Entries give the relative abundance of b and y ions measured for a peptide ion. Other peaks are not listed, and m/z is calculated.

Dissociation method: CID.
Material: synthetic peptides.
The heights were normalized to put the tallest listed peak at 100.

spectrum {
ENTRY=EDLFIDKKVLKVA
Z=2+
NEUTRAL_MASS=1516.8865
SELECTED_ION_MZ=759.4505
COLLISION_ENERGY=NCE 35
245.0768  5 b2
317.2183  5 y3
358.1609  7 b3
430.3024  5 y4
505.2293  7 b4
507.3395  1 y9++
529.3708  3 y5
544.8030  6 b9++
580.8737  7 y10++
601.3450  4 b10++
618.3134  3 b5
637.4158  51 y11++
657.4658  10 y6
665.3925  66 b11++
694.9292  10 y12++
714.9267  100 b12++
733.3403  12 b6
785.5607  20 y7
861.4352  2 b7
900.5877  11 y8
989.5302  4 b8
1013.6718  8 y9
1088.5986  5 b9
1160.7401  2 y10
1201.6827  12 b10
}

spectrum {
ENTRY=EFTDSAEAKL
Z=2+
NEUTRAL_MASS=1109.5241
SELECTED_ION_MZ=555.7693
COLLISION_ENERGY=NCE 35
260.1969  100 y2
277.1183  14 b2
331.2340  78 y3
378.1660  3 b3
417.7138  32 y8++
460.2766  76 y4
490.2220  68 b9++
491.2480  32 y9++
493.1929  12 b4
531.3137  49 y5
580.2249  8 b5
618.3457  51 y6
651.2620  5 b6
733.3727  41 y7
780.3046  12 b7
834.4203  97 y8
851.3417  32 b8
979.4367  19 b9
981.4888  3 y9
}

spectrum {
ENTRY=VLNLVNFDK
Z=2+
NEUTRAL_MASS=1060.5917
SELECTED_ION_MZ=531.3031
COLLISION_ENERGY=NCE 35
213.1598  16 b2
262.1397  2 y2
327.2027  16 b3
409.2082  5 y3
425.2269  7 y7++
440.2867  16 b4
481.7689  10 y8++
523.2511  22 y4
539.3552  4 b5
622.3195  40 y5
653.3981  2 b6
735.4036  19 y6
800.4665  1 b7
849.4465  100 y7
915.4935  3 b8
962.5306  4 y8
}

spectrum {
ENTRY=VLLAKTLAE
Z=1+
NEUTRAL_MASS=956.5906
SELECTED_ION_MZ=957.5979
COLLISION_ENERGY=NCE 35
326.2438  4 b3
397.2809  7 b4
525.3759  12 b5
561.3243  6 y5
626.4236  21 b6
632.3614  7 y6
739.5076  47 b7
745.4454  6 y7
810.5447  100 b8
858.5295  1 y8
}

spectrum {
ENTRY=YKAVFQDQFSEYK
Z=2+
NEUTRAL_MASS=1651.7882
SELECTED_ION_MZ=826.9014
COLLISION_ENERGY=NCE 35
292.1656  13 b2
310.1761  11 y2
363.2027  7 b3
439.2187  2 y3
462.2711  14 b4
526.2507  9 y4
596.2695  2 y9++
609.3395  11 b5
672.3170  2 b11++
673.3192  9 y5
737.3981  11 b6
745.3698  15 y12++
801.3777  26 y6
852.4250  22 b7
916.4047  26 y7
980.4836  4 b8
1044.4633  32 y8
1127.5520  10 b9
1191.5317  100 y9
1214.5841  5 b10
1290.6001  40 y10
1343.6266  29 b11
1361.6372  83 y11
1506.6899  10 b12
}

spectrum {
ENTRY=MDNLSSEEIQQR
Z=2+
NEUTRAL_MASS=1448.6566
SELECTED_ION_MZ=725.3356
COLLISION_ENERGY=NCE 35
247.0747  5 b2
303.1775  16 y2
361.1176  29 b3
401.7063  4 y6++
431.2361  70 y3
445.2223  2 y7++
474.2017  26 b4
488.7383  3 y8++
544.3202  46 y4
545.2804  15 y9++
561.2337  16 b5
602.3018  19 y10++
648.2657  11 b6
659.8153  11 y11++
673.3628  50 y5
777.3083  10 b7
802.4053  31 y6
889.4374  71 y7
906.3510  13 b8
976.4694  100 y8
1019.4350  28 b9
1089.5535  11 y9
1147.4935  12 b10
1203.5964  4 y10
1275.5521  9 b11
1318.6233  1 y11
}

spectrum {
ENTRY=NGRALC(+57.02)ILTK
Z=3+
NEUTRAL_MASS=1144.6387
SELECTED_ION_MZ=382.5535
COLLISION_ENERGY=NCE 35
147.1128  8 y1
172.0717  2 b2
181.1259  5 y3++
200.1086  2 b4++
237.6679  12 y4++
248.1605  31 y2
256.6506  10 b5++
317.6833  19 y5++
328.1728  38 b3
336.6660  38 b6++
361.2445  100 y3
374.2253  21 y6++
393.2080  10 b7++
399.2099  5 b4
409.7439  1 y7++
449.7500  8 b8++
474.3286  99 y4
487.7944  11 y8++
500.2738  10 b9++
512.2939  11 b5
516.3051  65 y9++
634.3593  32 y5
672.3246  7 b6
785.4087  1 b7
}

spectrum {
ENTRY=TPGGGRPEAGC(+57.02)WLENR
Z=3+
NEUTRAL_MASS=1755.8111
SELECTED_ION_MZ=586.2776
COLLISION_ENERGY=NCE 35
199.1077  4 b2
289.1619  4 y2
370.1721  3 b5
418.2045  4 y3
439.2029  1 y6++
440.7172  1 b10++
520.7325  4 b11++
526.2732  1 b6
531.2885  6 y4
567.7535  3 y9++
613.7722  3 b12++
616.2798  3 y10++
623.3260  1 b7
670.3142  1 b13++
717.3679  5 y5
722.8411  3 y12++
734.8355  4 b14++
751.3519  15 y13++
752.3686  4 b8
779.8626  100 y14++
791.8570  1 b15++
828.3890  11 y15++
}

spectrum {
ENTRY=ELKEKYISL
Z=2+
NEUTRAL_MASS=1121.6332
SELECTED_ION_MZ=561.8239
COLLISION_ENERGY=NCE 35
219.1339  56 y2
440.7606  56 y7++
496.2766  33 b8++
497.3026  100 y8++
623.3763  22 y5
752.4189  33 y6
880.5139  22 y7
904.5139  22 b7
}

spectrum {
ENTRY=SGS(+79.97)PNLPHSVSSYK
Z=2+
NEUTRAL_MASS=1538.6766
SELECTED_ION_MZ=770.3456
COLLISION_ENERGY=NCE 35
310.1761  1 y2
312.0591  1 b3
397.2082  2 y3
435.6789  1 b8++
452.7298  1 y8++
484.2402  8 y4
509.2718  3 y9++
523.1548  3 b5
566.2933  1 y10++
583.3086  3 y5
614.8196  100 y11++
615.7612  30 b12++
636.2389  5 b6
670.3406  7 y6
697.2928  3 b13++
698.3188  9 y12++
726.8296  2 y13++
733.2916  2 b7
807.3995  3 y7
870.3506  2 b8
904.4523  52 y8
957.3826  2 b9
1017.5364  7 y9
1056.4510  4 b10
1228.6321  6 y11
1393.5784  2 b13
}

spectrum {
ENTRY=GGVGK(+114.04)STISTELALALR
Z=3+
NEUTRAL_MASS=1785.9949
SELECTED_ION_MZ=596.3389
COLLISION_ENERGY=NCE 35
175.1190  6 y1
214.1186  2 b3
271.1401  3 b4
272.1843  2 y5++
288.2030  55 y2
328.7263  3 y6++
359.2401  81 y3
393.2476  7 y7++
407.7245  6 b8++
443.7715  8 y8++
451.2405  3 b9++
472.3242  100 y4
487.2875  14 y9++
501.7644  14 b10++
513.2780  13 b5
543.3613  99 y5
543.8295  30 y10++
566.2856  41 b11++
600.3100  2 b6
622.8277  30 b12++
637.8694  6 y12++
656.4454  54 y6
658.3463  65 b13++
701.3577  10 b7
714.8883  34 b14++
750.4069  31 b15++
758.9383  6 y13++
785.4880  15 y7
787.4490  18 y14++
806.9489  24 b16++
814.4418  26 b8
836.9832  3 y15++
886.5356  9 y8
901.4738  7 b9
973.5677  6 y9
1002.5214  2 b10
1131.5641  4 b11
}

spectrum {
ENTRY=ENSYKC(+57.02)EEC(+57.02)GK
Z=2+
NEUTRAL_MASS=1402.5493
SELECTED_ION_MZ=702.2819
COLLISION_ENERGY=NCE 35
364.1649  55 y3
455.6915  18 y7++
493.2075  36 y4
580.7392  27 y9++
622.2831  27 b5
629.2292  18 b10++
637.7606  55 y10++
782.3138  100 b6
910.3757  64 y7
911.3564  36 b7
1040.3989  18 b8
1073.4391  27 y8
1160.4711  27 y9
1257.4510  9 b10
}